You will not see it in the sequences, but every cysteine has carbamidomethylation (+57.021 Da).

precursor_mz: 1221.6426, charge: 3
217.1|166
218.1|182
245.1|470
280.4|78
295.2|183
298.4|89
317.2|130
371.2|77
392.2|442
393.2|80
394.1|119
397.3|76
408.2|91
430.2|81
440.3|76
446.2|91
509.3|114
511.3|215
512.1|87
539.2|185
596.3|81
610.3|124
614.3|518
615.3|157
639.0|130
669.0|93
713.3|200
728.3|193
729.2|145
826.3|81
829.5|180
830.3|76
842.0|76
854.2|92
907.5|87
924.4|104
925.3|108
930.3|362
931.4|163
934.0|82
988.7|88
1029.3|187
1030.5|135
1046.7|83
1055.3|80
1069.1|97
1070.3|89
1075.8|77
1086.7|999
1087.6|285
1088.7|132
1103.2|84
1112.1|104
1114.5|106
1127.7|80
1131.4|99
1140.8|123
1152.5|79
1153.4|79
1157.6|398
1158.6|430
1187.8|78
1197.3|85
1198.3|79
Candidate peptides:
  MLFFVDTAN(+0.98)IDEIREANELGILAGVTTNPSLVAK (0.30)
  MLFFVDTANIDEIREAN(+0.98)ELGILAGVTTNPSLVAK (0.25)
  MLFFVDTANIDEIR(+0.98)EANELGILAGVTTNPSLVAK (0.20)
  MLFFVDTANIDEIREANELGILAGVTTNPSLVAK at M+1 (0.10)
Protein: Transaldolase (tal, P19669) | Residues: 1-34 | Taxon: Bacillus subtilis
Ion assignments (top candidate): 218.1 y2+, 317.2 y3+, 430.2 y4+, 614.3 y6+, 728.3 y7+, 829.5 y8+, 930.3 y9+, 1029.3 y10+, 1086.7 y11+, 1157.6 y12+, 842.0 y17++, 245.1 b2+, 392.2 b3+, 539.2 b4+, 854.2 b7+, 925.3 b8+, 1153.4 b10+, 934.0 b16++, 1055.3 b18++, 1112.1 b19++, 1197.3 b21++, 596.3 y6-H2O+, 1103.2 b19-H2O++, 217.1 a2+, 610.3 a5+, 393.2 b3+ M+1, 615.3 y6+ M+1, 931.4 y9+ M+1, 1030.5 y10+ M+1, 1087.6 y11+ M+1

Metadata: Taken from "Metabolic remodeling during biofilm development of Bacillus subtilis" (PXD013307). In terms of species, the sample is from Bacillus subtilis subsp. subtilis NCIB 3610 = ATCC 6051 = DSM 10. Sample conditions: strain: NCIB 3610; material: pellicle biofilm cells; time: 32 h. Digestion enzyme: trypsin. How were the ions fragmented? By HCD. MS2 resolution: low (0.5 m/z tolerance).